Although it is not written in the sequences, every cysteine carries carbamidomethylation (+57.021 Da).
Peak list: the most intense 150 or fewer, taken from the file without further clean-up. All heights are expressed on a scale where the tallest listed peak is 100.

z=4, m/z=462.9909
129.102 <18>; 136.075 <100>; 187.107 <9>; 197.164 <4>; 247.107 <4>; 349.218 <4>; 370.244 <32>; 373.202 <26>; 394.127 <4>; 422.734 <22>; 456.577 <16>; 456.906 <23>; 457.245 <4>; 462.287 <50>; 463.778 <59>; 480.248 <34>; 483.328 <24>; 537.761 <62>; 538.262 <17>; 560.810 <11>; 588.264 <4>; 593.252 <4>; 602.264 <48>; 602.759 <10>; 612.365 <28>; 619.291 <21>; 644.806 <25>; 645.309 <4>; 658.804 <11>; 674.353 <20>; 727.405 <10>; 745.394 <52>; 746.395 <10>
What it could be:
1. KQLLEYDDVANEQRK | 99%
Modified residues: none | Theoretical neutral mass: 1847.9377 Da | Bond coverage: 8 of 14 | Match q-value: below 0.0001 | Protein: Protein translocase subunit SecA (secA, Q88N69) | Location: 643-657 | Measured neutral mass: 1847.934 Da | Order taken from the database: K1-L3, N11-K15
Marked peaks:
y(1)-H2O 129.102
immonium Y 136.075
b(3) 370.244
y(6)^2 373.202
internal-YDD 394.127
y(7)^2 422.734
y(8)^2 480.248
b(4) 483.328
y(9)^2 537.761
y(9)^2 isotope 538.262
b(5) 612.365
y(10)^2 619.291
y(5) 674.353
y(6) 745.394
y(6) isotope 746.395

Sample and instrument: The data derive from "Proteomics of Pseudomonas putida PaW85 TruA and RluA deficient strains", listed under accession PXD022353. Sampled organism(s): Pseudomonas putida KT2440. Sample conditions: strain: PaW85 (KT2440 isogenic); material: whole cells; genotype: rluA deletion; medium: M9 glucose + casamino acids; time: mid-log phase. Proteolytic enzyme: trypsin. These spectra were measured on LTQ Orbitrap XL.